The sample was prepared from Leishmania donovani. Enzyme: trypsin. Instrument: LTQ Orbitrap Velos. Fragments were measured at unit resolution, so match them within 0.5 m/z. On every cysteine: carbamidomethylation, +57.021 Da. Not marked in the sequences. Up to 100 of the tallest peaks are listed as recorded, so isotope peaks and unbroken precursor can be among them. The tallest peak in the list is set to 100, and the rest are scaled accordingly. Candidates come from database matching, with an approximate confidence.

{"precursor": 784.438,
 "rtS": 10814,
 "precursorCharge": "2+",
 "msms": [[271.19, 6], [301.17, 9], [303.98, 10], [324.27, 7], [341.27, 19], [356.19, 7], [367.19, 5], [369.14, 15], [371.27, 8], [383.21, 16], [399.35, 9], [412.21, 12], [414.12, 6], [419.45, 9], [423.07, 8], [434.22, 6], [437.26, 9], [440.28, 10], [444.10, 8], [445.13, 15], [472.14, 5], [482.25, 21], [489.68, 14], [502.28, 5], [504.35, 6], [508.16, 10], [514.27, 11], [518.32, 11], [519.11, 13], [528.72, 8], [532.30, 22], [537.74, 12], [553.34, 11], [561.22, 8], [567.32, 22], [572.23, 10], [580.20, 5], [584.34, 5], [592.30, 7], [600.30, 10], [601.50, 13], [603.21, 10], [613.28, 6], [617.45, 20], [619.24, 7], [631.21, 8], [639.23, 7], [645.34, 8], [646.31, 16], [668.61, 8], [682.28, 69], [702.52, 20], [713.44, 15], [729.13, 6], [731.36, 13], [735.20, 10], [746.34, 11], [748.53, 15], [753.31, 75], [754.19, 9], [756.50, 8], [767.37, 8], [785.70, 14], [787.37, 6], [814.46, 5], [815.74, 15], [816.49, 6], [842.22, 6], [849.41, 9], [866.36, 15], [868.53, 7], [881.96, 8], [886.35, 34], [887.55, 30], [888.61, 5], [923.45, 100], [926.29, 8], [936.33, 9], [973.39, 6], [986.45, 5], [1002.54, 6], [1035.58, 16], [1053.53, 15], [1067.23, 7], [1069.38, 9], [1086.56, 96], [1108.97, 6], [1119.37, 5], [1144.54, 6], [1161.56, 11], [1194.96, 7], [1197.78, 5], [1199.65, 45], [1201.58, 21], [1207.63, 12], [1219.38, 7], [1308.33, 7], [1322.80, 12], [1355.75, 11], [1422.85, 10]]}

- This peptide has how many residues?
  14 amino acid residues.

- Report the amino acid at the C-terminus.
  Lysine (K)

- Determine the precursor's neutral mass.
  It is 1566.861 Da, since (m/z − 1.00728) × 2 gives that value.

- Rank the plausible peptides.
  VIGVLYGIADCFLK
ID confidence: 0.99
Could also be: none close

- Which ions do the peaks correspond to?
  923.45,y8
1086.56,y9
753.31,y6
682.28,y5
1199.65,y10
886.35,b9
567.32,y4
482.25,b5
617.45,a6
702.52,b7
341.27,a4
369.14,b4
866.36,y7
1355.75,y12
1161.56,b11
735.20,y13++ or y6-H2O
600.30,y10++
754.19,y6 isotope
849.41,y7-NH3
1069.38,y9-NH3
645.34,b6
868.53,b9-H2O

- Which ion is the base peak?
  At m/z 923.45: y8, corresponding to the last 8 residues (GIADCFLK), charge 1+.

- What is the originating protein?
  Tetratricopeptide SHNi-TPR domain-containing protein (LDBPK_364240, E9BUD2), residues 242 to 255; it is shared, with other genes numbering 3.